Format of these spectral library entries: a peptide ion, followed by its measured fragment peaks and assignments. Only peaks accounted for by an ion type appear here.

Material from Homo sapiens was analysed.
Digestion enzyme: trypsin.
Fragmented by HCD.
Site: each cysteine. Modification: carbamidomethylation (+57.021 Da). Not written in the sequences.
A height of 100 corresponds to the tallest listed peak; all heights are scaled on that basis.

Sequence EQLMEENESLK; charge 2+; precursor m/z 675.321
101.072: 3 <Imm-Q>
102.056: 21 <a1>
104.054: 15 <Imm-M>
129.103: 14 <y1-H2O>
130.087: 12 <y1-NH3>
147.113: 17 <y1>
201.124: 7 <int SL>
217.138: 53 <int LM-CO>
230.115: 6 <a2>
233.095: 3 <int ME-CO>
240.099: 81 <b2-H2O>
241.082: 20 <b2-NH3>
242.151: 3 <int QL>
244.094: 7 <int EN>
245.133: 11 <int LM>
258.109: 65 <b2>
260.198: 7 <y2>
261.093: 12 <int ME>
347.230: 21 <y3>
353.183: 81 <b3-H2O>
371.194: 14 <b3>
374.175: 6 <int LME>
476.271: 8 <y4>
484.221: 9 <b4-H2O>
490.226: 3 <y8 2+>
546.769: 3 <y9 2+>
590.320: 21 <y5>
601.787: 8 <y10-H2O 2+>
701.344: 7 <y6-H2O>
719.359: 43 <y6>
830.388: 16 <y7-H2O>
848.402: 100 <y7>
961.431: 5 <y8-H2O>
979.444: 80 <y8>
1092.528: 64 <y9>
Confidence: 99%

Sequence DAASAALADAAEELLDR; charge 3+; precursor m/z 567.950
102.055: 60 <Imm-E>
159.076: 75 <a2>
175.119: 88 <y1>
187.072: 100 <b2>
230.114: 46 <a3>
258.109: 17 <b3>
290.146: 15 <y2>
300.156: 17 <int LAD>
327.130: 15 <b4-H2O>
371.193: 13 <int ALAD>
398.163: 12 <b5-H2O>
403.230: 60 <y3>
469.204: 18 <b6-H2O>
516.315: 51 <y4>
600.295: 13 <b7>
645.351: 58 <y5>
671.331: 13 <b8>
714.355: 13 <y14-NH3 2+>
774.403: 80 <y6>
845.429: 49 <y7>
916.464: 18 <y8>
1031.496: 23 <y9>
Confidence: 99%

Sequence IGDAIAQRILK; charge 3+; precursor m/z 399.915
101.071: 4 <Imm-Q>
129.102: 28 <y1-H2O>
130.086: 21 <y1-NH3>
143.118: 8 <a2>
145.061: 3 <int GD-CO>
147.113: 40 <y1>
157.134: 16 <int AI-CO>
159.076: 4 <int DA-CO>
171.112: 10 <b2>
173.056: 8 <int GD>
185.129: 6 <int AI>
187.071: 5 <int DA>
200.103: 1 <int AQ>
244.093: 44 <int GDA>
260.196: 10 <y2>
286.139: 4 <b3>
329.181: 9 <a4>
339.170: 2 <b4-H2O>
356.206: 5 <int AQR>
357.177: 5 <b4>
364.743: 10 <y6 2+>
413.234: 2 <b8 2+>
421.285: 15 <y7 2+>
456.803: 31 <y8 2+>
469.288: 4 <int IAQR>
514.318: 16 <y9 2+>
529.377: 5 <y4>
534.318: 4 <y10-NH3 2+>
542.828: 72 <y10 2+>
640.416: 4 <y5-NH3>
657.440: 22 <y5>
711.454: 10 <y6-NH3>
728.478: 100 <y6>
797.465: 5 <a8>
824.529: 2 <y7-NH3>
825.451: 10 <b8>
841.562: 18 <y7>
910.546: 2 <a9>
912.589: 5 <y8>
938.541: 13 <b9>
Confidence: 99%

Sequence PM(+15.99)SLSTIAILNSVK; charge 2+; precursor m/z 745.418
129.102: 26 <y1-H2O>
130.086: 10 <y1-NH3>
147.113: 28 <y1>
181.097: 33 <b2-CH4SO>
217.101: 10 <a2>
245.096: 100 <b2>
268.130: 9 <b3-CH4SO>
314.117: 11 <b3-H2O>
315.166: 6 <int LNS>
332.128: 28 <b3>
333.214: 8 <y3>
417.218: 10 <a4>
427.199: 12 <b4-H2O>
445.212: 25 <b4>
447.256: 10 <y4>
532.249: 7 <b5>
560.341: 23 <y5>
673.423: 12 <y6>
713.417: 23 <parent-CH4SO 2+>
713.921: 35 <parent-CH4SO 2+ M+1>
958.595: 9 <y9>
1045.635: 59 <y10>
1245.740: 31 <y12>
1246.742: 47 <y12 M+1>
Confidence: 99%

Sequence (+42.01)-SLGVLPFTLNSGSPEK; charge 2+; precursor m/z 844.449
225.124: 5 <b2-H2O>
243.135: 11 <b2>
300.156: 100 <b3>
371.228: 13 <a4>
373.208: 5 <y3>
399.225: 64 <b4>
460.239: 3 <y4>
512.310: 5 <b5>
588.797: 13 <y11 2+>
604.291: 4 <y6>
645.341: 6 <y12 2+>
718.336: 4 <y7>
831.420: 5 <y8>
932.476: 13 <y9>
1079.532: 4 <y10>
1176.589: 83 <y11>
1289.672: 17 <y12>
Confidence: 99%